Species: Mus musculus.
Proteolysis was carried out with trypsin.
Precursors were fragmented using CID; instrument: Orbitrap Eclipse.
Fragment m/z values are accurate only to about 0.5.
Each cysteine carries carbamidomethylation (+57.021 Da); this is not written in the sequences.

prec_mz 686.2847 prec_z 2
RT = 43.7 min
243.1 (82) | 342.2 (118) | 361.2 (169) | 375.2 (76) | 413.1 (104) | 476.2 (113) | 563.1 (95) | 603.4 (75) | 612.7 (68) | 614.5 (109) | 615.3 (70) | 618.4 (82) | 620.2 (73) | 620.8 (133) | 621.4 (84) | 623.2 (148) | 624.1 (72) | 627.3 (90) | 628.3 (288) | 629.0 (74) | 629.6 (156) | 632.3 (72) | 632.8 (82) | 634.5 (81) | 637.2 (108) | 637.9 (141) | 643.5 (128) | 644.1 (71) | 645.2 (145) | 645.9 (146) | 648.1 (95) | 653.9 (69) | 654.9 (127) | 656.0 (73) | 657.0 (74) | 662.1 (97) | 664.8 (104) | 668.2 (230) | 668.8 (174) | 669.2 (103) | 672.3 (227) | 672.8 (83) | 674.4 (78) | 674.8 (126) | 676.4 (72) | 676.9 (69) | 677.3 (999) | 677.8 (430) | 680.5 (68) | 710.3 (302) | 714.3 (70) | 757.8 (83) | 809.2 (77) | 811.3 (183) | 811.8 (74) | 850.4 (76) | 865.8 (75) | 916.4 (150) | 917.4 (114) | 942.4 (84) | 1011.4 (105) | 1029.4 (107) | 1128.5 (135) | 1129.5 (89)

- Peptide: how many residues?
  It contains 11 residues.

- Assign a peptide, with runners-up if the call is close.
  QADDMTSFDWR [0.99]

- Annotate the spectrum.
  361.2 is y2, 413.1 is b4-NH3, 476.2 is y3, 623.2 is y4, 624.1 is y4 isotope, 644.1 is b6-H2O, 645.2 is b6-NH3, 662.1 is b6, 677.3 is precursor-H2O++, 710.3 is y5, 811.3 is y6, 942.4 is y7, 1011.4 is b9

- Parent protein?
  Retinal-specific phospholipid-transporting ATPase ABCA4 (Abca4, O35600), residues 490 to 500.

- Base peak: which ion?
  At m/z 677.3: precursor-H2O++, corresponding to the whole peptide after loss of water.